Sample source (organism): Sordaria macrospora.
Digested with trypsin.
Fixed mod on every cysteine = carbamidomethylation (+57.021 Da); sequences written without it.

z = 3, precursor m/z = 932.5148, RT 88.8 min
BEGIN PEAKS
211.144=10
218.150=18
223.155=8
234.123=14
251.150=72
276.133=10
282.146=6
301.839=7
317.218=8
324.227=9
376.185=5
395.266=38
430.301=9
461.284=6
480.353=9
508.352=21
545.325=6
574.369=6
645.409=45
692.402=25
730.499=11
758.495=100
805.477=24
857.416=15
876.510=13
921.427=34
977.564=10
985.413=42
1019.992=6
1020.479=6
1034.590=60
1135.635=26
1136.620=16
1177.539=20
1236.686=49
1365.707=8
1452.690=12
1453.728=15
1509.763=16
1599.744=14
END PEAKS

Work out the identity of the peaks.
y2+ +AK (218.150), y3+ +V (317.218), y4+ +L (430.301), y5+ +D (545.325), y6+ +F (692.402), y7+ +I (805.477), y8+ +A (876.510), y9+ +T (977.564), y10+ +G (1034.590), y11+ +T (1135.635), y12+ +T (1236.686), y13+ +E (1365.707), y15+ +GS (1509.763), b2+ +LH (251.150), b4+ +PL (461.284), b5+ +I (574.369), b6+ +A (645.409), b7+ +I (758.495), a2+ (223.155), a7+ (730.499), PL internal (211.144), PLI internal (324.227), IFD internal (376.185), PLIA internal (395.266), PLIAI internal (508.352)

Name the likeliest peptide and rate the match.
* LHPLIAIPTTAGTGSETTGTAIFDLVAK - 99%

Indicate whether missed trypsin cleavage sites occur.
None present.

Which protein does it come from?
hydroxyacid-oxoacid transhydrogenase (SMACR_00662, A0A8S8ZY61), residues 264 to 291.

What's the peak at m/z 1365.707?
Peak at m/z 1365.707, assigned y13+: the last 13 residues (ETTGTAIFDLVAK), charge 1+.